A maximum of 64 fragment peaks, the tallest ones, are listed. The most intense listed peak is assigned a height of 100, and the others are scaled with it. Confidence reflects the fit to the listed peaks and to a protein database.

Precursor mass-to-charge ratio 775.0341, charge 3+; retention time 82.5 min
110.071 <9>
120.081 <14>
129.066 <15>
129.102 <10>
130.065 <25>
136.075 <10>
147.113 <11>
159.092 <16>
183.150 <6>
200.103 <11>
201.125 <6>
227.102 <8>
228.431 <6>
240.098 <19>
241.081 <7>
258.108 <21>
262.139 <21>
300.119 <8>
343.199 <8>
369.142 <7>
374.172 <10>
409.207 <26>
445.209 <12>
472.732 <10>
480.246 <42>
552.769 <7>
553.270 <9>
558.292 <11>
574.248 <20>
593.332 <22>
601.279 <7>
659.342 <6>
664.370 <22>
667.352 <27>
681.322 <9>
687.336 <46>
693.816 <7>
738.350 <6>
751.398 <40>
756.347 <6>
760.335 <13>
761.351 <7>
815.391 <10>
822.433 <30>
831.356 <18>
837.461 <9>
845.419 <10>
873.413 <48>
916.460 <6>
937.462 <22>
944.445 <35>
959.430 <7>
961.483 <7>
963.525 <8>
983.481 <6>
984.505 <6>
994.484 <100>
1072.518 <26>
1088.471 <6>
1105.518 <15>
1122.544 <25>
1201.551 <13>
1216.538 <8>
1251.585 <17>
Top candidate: LPEFAEWAQEQGDASAIAFDK (95%)
Molecular formula: C105H151N25O35
Theoretical neutral mass: 2322.0804 Da
Precursor mass error: +0.0 ppm
Matched intensity: 75%
Backbone bonds with an ion: 16 of 20
Order taken from the database: L1-A5
Fragment ions: 120.08 F immonium, 129.10 y1-H2O, 147.11 y1, 159.09 W immonium, 183.15 a2, 200.10 int. AQ, 227.10 int. PE, 240.10 int. QE-H2O, 258.11 int. QE, 262.14 y2, 343.20 int. ASAI, 374.17 int. PEF, 409.21 y3, 445.21 int. PEFA, 480.25 y4, 552.77 y11-H2O^2+, 553.27 y11-H2O^2+ iso1, 558.29 b5, 574.25 int. PEFAE, 593.33 y5, 659.34 a6, 664.37 y6, 681.32 y13-H2O^2+, 687.34 b6, 751.40 y7, 760.34 int. PEFAEW, 822.43 y8, 845.42 a7, 873.41 b7, 916.46 a8, 937.46 y9, 944.45 b8, 994.48 y10, 1072.52 b9, 1122.54 y11, 1201.55 b10, 1251.59 y12

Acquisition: The sample originates from Rattus norvegicus. Experimental condition: material: decellularized polycaprolactone fiber reinforced biotube. Peptides were generated by digestion with trypsin. Fragment spectra were generated by HCD and measured on Orbitrap Fusion.